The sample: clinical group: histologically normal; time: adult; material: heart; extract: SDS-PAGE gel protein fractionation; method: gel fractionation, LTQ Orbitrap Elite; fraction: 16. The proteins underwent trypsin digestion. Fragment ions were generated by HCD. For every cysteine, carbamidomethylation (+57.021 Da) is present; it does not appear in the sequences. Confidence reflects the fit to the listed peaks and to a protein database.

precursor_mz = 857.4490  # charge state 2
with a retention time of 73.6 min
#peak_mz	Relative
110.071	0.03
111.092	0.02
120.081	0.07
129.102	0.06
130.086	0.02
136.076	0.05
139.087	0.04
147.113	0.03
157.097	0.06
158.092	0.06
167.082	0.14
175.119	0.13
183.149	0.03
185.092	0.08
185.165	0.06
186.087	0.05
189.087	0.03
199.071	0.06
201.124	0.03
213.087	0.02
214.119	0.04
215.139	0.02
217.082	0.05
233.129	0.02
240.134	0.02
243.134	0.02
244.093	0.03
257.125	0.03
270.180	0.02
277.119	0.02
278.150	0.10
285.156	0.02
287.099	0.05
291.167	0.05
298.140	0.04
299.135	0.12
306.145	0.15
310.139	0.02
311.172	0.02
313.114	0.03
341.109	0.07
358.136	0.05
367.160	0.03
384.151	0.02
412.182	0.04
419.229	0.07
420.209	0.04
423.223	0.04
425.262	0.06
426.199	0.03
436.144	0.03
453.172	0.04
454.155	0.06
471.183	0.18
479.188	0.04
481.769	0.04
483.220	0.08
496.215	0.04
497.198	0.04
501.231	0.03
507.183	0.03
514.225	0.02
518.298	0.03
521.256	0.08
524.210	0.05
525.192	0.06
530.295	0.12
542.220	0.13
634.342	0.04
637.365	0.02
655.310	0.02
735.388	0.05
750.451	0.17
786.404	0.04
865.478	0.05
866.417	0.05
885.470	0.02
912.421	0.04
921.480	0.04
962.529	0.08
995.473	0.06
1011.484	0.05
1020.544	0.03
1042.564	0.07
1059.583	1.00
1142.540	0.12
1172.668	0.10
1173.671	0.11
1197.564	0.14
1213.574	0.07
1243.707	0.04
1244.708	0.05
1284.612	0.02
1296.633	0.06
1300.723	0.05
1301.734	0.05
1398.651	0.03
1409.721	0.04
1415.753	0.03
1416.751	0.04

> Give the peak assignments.
y9+ 1059.583
y6+ 750.451
y1+ 175.119
y9++ 530.295
y10+ iso1 1173.671
y10+ 1172.668
y8+ 962.529
y9-NH3+ 1042.564
a2+ 158.092
imm. Y 136.076
y11+ iso1 1244.708
y12+ iso1 1301.734
b2+ 186.087
y7+ 865.478
y12+ 1300.723
int LPPD 423.223
y8++ 481.769
y11+ 1243.707
int PPD 310.139
y5+ 637.365
b7+ 655.310

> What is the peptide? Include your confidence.
[+43.0058]-AANNGALPPDLSYIVR
Reliability: 99%